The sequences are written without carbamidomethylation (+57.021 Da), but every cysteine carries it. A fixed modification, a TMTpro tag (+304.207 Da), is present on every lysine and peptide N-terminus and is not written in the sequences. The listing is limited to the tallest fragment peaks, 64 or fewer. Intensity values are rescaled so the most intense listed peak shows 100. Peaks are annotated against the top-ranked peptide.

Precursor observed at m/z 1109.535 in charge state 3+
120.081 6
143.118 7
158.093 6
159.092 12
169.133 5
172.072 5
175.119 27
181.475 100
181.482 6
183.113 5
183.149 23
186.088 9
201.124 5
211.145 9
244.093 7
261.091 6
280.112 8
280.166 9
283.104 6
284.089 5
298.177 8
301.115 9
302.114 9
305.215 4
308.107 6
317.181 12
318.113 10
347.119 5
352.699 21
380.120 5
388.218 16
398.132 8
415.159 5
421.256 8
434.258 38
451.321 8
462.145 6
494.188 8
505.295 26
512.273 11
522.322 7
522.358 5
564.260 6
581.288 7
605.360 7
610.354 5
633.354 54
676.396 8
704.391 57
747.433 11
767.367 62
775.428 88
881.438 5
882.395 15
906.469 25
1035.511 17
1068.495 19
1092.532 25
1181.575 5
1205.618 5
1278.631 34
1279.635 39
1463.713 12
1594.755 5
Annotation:
175.119,y1
421.256,y3
581.288,y4
767.367,y5
882.395,y6
1068.495,y8
1181.575,y9
1278.631,y10
1463.713,y12
1594.755,y13
434.258,b1
505.295,b2
633.354,b3
704.391,b4
775.428,b5
906.469,b6
1035.511,b7
1092.532,b8
1205.618,b9
158.093,y1-NH3
564.260,y4-NH3
605.360,a3
676.396,a4
747.433,a5
172.072,int(NG)
183.113,int(IS-H2O)
183.149,int(PI-CO)
186.088,int(GQ)
201.124,int(IS)
211.145,int(PI)
244.093,int(QD)
261.091,int(ME)
280.112,int(CF-CO)
280.166,int(PIS-H2O)
298.177,int(PIS)
301.115,int(GQD)
302.114,int(DW)
308.107,int(CF)
318.113,int(MEG)
347.119,int(WC)
415.159,int(NGQD)
462.145,int(DWC)
494.188,int(WCF)
512.273,int(PISVD)
120.081,imm(F)
159.092,imm(W)
305.215,whole tag
1279.635,y10 isotope
Leading candidate: EAQAAMEGLNGQDLMGQPISVDWCFVR [very strong, 99%]
PTMs: only the fixed ones
Intensity explained: 78%
Bond coverage: 19 of 26
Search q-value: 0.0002
Measured neutral mass: 3325.583 Da

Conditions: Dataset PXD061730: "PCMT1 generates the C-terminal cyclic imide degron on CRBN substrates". Species in the dataset: Homo sapiens and Mus musculus. Experimental condition: run type: fraction series; material: hippocampus; tmt channels: wild type and Crbn knockout mice (4 each); fraction: 10. The peptides come from proteins digested with trypsin. The peptide ions were fragmented by HCD; the mass spectrometer was Orbitrap Eclipse.